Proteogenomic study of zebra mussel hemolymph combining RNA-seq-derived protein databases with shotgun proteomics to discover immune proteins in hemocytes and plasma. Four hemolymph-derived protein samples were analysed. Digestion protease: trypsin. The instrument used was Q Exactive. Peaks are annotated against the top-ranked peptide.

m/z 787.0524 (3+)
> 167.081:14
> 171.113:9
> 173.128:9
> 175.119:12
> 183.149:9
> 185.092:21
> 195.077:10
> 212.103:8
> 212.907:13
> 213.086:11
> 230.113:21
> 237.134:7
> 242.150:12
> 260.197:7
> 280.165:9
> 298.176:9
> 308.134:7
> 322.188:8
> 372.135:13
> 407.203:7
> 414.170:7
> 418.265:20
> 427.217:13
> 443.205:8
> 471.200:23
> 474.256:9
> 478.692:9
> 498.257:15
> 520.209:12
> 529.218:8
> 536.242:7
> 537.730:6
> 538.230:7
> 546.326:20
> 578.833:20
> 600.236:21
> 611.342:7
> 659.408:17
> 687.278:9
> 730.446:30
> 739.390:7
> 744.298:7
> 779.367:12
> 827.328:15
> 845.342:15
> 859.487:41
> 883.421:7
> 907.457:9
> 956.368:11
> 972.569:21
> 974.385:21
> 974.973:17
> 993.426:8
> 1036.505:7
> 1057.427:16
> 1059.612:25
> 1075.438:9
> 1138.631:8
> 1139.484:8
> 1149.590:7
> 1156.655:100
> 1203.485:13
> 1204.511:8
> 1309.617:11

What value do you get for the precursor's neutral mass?
The value is 2358.135 Da, the product of (m/z − 1.00728) and 3.

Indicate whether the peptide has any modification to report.
Yes - oxidation on M2.

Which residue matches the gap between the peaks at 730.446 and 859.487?
They sit 129.041 apart, and that matches glutamate (E) (residue mass 129.043).

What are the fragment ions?
260.20 [y2], 418.27 [y4], 546.33 [y5], 659.41 [y6], 730.45 [y7], 859.49 [y8], 972.57 [y9], 1059.61 [y10], 1156.66 [y11], 578.83 [y11^2], 372.14 [b3], 471.20 [b4], 600.24 [b5], 687.28 [b6], 744.30 [b7], 845.34 [b8], 974.39 [b9], 1075.44 [b10], 538.23 [b10^2], 1203.49 [b11], 1138.63 [y11-18], 308.13 [b3-64], 407.20 [b4-64], 536.24 [b5-64], 827.33 [b8-18], 414.17 [b8-18^2], 956.37 [b9-18], 478.69 [b9-18^2], 1057.43 [b10-18], 529.22 [b10-18^2], 443.21 [a4], 167.08 [int(PS-18)], 185.09 [int(PS)], 212.10 [int(TQ-18)], 230.11 [int(TQ)], 237.13 [int(HV)], 242.15 [int(IQ)], 280.17 [int(PSI-18)], 298.18 [int(PSI)], 427.22 [int(PSIE)], 498.26 [int(PSIEA)], 611.34 [int(PSIEAI)]

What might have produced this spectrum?
SM(ox)HVESGTETQPSIEAIQSAIK, confident

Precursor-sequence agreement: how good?
Calculation gives m/z 787.0530, hence an error of -0.8 ppm.

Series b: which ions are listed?
b3, b4, b5, b6, b7, b8, b9, b10 and b11.

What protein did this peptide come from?
PPM-type phosphatase domain-containing protein (DPMN_093680, A0A9D4L4B5), residues 86 to 107.

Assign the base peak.
The peak at m/z 1156.655 comes from y11, that is, the last 11 residues (PSIEAIQSAIK), charge 1+.